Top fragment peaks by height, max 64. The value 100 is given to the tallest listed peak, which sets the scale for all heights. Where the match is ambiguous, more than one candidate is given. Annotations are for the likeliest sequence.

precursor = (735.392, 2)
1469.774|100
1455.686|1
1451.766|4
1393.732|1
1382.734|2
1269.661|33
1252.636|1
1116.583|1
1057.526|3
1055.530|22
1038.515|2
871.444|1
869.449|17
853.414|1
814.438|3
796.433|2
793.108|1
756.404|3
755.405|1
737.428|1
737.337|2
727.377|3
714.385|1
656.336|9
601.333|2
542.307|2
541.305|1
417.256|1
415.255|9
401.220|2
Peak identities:
541.305 → y5+
656.336 → y6+ +D
755.405 → y7+ +V
869.449 → y8+ +N
1055.530 → y9+ +W
1269.661 → y10+ +K(hib)
1382.734 → y11+ +I
415.255 → b3+ +SIK(hib)
601.333 → b4+ +W
814.438 → b6+ +NV
1252.636 → b10+
1038.515 → y9-NH3+
796.433 → b6-H2O+
1469.774 → prec+
401.220 → internal K(hib)W
Matches:
* SIK(hib)WNVDSVHAK, 90%
Molecular formula: C66H104N18O20; Intensity explained: 88%; Source protein: Alpha-parvin (Parva, Q9EPC1); Residues: 174-185; Taxon: Mus musculus; Neutral mass: 1468.769 Da; Order not fixed by the main ion series: S8-H10, A11-K12

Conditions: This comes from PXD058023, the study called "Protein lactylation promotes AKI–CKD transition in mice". This sample is of Mus musculus origin. The sample: material: kidney. Enzyme: trypsin. Instrument = timsTOF Pro. Processing: isotope clusters collapsed and converted to charge 1; other peaks left as measured.